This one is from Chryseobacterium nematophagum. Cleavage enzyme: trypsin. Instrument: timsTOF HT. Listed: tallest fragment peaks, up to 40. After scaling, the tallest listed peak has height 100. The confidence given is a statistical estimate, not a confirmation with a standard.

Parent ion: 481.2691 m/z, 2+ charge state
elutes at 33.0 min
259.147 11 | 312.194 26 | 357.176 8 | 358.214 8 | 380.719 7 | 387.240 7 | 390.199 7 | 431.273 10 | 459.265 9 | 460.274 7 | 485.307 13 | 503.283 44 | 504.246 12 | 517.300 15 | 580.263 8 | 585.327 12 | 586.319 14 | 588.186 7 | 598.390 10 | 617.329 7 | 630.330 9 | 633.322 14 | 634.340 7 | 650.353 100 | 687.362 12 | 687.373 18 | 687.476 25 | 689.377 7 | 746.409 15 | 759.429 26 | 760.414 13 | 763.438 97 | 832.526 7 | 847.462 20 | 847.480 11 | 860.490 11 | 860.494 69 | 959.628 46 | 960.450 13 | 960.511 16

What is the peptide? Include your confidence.
TPLFIDQK - secure, 99%

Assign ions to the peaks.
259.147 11 ? | 312.194 26 b3 | 357.176 8 int. IDQ | 358.214 8 int. PLF | 380.719 7 ? | 387.240 7 ? | 390.199 7 y3 | 431.273 10 ? | 459.265 9 b4 | 460.274 7 ? | 485.307 13 ? | 503.283 44 y4 | 504.246 12 int. FIDQ | 517.300 15 ? | 580.263 8 ? | 585.327 12 ? | 586.319 14 ? | 588.186 7 ? | 598.390 10 ? | 617.329 7 ? | 630.330 9 ? | 633.322 14 y5-NH3 | 634.340 7 ? | 650.353 100 y5 | 687.362 12 ? | 687.373 18 b6 | 687.476 25 ? | 689.377 7 ? | 746.409 15 y6-NH3 | 759.429 26 ? | 760.414 13 ? | 763.438 97 y6 | 832.526 7 ? | 847.462 20 ? | 847.480 11 ? | 860.490 11 y7 | 860.494 69 ? | 959.628 46 ? | 960.450 13 ? | 960.511 16 ?

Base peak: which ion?
It is y5 at m/z 650.353: the last 5 residues (FIDQK), charge 1+.

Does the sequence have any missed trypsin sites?
No, none.

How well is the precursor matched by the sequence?
Theory gives m/z 481.2713; the error is then -4.6 ppm.

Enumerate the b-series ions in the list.
b3, b4 and b6.